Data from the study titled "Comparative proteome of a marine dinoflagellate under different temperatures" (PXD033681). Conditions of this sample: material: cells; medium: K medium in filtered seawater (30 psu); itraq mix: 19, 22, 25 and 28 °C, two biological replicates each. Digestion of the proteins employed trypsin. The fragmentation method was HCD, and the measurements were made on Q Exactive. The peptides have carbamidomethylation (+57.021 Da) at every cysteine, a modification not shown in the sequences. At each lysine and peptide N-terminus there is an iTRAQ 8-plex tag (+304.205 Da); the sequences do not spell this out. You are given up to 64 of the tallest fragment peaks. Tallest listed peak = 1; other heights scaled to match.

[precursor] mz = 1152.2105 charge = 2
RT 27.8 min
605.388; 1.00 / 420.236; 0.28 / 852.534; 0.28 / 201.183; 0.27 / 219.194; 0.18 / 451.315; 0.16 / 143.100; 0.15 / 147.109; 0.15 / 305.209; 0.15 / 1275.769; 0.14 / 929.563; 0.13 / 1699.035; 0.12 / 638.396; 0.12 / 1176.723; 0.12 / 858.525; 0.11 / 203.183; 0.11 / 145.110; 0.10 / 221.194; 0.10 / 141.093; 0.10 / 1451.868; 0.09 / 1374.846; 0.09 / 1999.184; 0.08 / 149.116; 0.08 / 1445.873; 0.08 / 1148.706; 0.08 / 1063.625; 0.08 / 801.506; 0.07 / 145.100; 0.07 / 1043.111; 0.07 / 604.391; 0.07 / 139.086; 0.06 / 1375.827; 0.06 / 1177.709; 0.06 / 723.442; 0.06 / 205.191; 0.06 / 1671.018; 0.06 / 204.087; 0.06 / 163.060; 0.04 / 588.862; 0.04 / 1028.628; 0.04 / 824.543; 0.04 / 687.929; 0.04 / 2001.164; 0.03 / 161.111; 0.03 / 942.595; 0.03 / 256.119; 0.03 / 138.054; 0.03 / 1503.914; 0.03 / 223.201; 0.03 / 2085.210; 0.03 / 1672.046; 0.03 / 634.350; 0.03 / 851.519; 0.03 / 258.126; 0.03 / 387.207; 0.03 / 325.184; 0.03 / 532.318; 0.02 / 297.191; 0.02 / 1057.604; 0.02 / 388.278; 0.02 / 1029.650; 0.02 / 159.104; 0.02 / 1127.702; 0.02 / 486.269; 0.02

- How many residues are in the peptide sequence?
  The peptide has 14 residues.

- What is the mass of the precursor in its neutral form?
  Multiplying (m/z − 1.00728) by 2 gives a neutral mass of 2302.406 Da.

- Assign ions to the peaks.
  451.315: y1 +K, 605.388: y3 +PG, 801.506: y5 +PV, 858.525: y6 +G, 929.563: y7 +A, 1028.628: y8 +V, 1127.702: y9 +V, 1451.868: y12 +PNI, 942.595: y13^2 +K, 420.236: b1 +D, 852.534: b2 +K, 1063.625: b4 +PN, 1176.723: b5 +I, 1275.769: b6 +V, 1374.846: b7 +V, 687.929: b7^2, 1445.873: b8 +A, 723.442: b8^2, 1699.035: b11 +GPV, 824.543: a2, 1671.018: a11, 325.184: int(PNI), 305.209: tag ion

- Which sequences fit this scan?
  DKPNIVVAGPVPGK
Certainty: 99%
Other contenders: n/a

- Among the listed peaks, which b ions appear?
  b1, b2, b4, b5, b6, b7, b8 and b11.

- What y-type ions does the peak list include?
  y1, y3, y5, y6, y7, y8, y9, y12 and y13.